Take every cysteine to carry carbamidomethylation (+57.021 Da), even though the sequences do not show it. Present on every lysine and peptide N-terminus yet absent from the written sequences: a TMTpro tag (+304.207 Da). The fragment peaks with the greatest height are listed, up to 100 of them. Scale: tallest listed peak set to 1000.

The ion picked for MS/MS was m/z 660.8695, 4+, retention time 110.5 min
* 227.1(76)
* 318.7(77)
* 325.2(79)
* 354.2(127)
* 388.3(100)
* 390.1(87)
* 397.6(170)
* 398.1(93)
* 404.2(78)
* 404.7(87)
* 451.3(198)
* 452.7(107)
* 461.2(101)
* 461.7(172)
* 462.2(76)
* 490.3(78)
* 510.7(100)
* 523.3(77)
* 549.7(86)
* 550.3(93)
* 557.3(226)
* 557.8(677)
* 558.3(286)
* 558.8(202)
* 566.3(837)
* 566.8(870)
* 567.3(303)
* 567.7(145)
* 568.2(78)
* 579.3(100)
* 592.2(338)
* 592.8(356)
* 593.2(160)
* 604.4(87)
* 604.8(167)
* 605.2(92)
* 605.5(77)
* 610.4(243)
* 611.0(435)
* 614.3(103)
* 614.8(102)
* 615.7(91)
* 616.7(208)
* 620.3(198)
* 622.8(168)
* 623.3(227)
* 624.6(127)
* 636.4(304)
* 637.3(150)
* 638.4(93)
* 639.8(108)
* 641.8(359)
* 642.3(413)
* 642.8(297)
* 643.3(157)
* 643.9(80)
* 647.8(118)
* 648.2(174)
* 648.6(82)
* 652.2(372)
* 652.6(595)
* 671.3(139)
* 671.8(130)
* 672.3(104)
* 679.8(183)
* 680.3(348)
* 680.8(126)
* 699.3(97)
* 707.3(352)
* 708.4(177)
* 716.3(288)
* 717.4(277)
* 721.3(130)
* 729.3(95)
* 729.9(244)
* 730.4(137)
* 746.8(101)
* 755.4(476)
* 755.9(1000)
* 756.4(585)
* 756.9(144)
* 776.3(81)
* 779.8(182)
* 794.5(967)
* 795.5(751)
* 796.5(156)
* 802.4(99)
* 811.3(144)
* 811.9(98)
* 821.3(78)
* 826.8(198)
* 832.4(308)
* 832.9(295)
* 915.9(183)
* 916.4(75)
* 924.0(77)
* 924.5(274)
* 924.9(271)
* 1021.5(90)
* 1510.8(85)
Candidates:
- AFLASPEYVNLPINGNGKQ (near certain, 99%)
Modified residues: only the fixed ones
Molecular formula: C108[13C]14H192N26[15N]4O34
Monoisotopic mass: 2639.4568 Da
Precursor mass error: -3.0 ppm
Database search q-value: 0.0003
Protein match: Glutathione S-transferase P (GSTP1, P09211)
Taxon: Homo sapiens
Residues whose order the peaks leave open: A1-F2, L3-A4, P6-E7, P12-I13, G15-G17, K18-Q19
Peak assignments:
y5^2: 404.2
y6^2: 461.2
b2: 523.3
y8^2: 566.3
y2: 579.3
y9^2: 623.3
y3 or b3: 636.4
b9^2: 642.3
y10^2: 680.3
b10^2: 699.3
b4: 707.3
b4 13C: 708.4
y11^2: 729.9
b11^2: 755.9
b5-H2O: 776.3
b5: 794.5
y12^2: 811.3
y14^2: 924.5

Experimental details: Taxonomy: Homo sapiens. The sample: strain: Ramos; material: cells; extract: streptavidin enrichment of probe-labelled proteins (protein-directed ABPP); method: TMT multiplex, MS3, Orbitrap; multiplexed conditions: DMSO or competitors FWG-1A, FWG-1B, FWG-2A, FWG-2B (50 µM, 3 h) followed by alkyne probes FWG-3A, FWG-3B, FWG-4A, FWG-4B (10 µM, 1 h); fraction: 09. The peptides come from proteins digested with trypsin. Fragmented using CID. Fragment m/z values are accurate only to about 0.5.